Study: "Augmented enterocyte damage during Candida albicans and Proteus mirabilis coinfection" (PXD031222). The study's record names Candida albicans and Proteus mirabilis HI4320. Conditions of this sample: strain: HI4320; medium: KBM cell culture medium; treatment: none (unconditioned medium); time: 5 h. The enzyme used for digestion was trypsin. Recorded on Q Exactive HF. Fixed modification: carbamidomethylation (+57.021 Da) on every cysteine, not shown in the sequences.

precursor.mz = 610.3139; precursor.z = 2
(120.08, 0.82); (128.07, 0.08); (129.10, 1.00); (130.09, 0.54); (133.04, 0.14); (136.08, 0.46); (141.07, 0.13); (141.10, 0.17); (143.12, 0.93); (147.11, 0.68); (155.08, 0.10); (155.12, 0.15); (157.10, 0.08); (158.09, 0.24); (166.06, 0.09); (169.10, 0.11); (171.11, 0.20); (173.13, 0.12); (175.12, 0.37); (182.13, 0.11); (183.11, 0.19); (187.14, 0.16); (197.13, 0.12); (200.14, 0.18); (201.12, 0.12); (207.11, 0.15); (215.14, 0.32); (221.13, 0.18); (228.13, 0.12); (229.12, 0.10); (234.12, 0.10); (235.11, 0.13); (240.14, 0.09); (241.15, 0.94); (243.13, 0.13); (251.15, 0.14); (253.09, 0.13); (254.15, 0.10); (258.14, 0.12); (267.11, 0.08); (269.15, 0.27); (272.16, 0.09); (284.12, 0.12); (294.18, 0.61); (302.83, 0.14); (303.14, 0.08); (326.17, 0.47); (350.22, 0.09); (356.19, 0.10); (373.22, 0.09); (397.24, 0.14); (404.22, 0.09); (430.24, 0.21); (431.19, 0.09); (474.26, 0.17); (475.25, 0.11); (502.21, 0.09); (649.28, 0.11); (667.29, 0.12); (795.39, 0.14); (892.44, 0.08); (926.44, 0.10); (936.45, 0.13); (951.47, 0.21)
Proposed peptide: [Delta:H(2)C(2)]-ELGVKEEDFK
Estimated probability: 85%
Next best: none
Modified residues: an acetaldehyde adduct on the N-terminus; Calculated mass: 1218.6132 Da; Precursor mass error: +0.0 ppm; Matched intensity: 44%; Protein's organism: Proteus mirabilis; Neutral mass: 1218.613 Da
Matched peaks:
y1-18: 129.10
a2: 241.15
F immonium: 120.08
y1: 147.11
y2: 294.18
y1-17: 130.09
b3: 326.17
b2: 269.15
y8: 951.47
y6: 795.39
y5: 667.29
y5-18: 649.28
b8: 926.44
int KEED: 502.21
a1: 128.07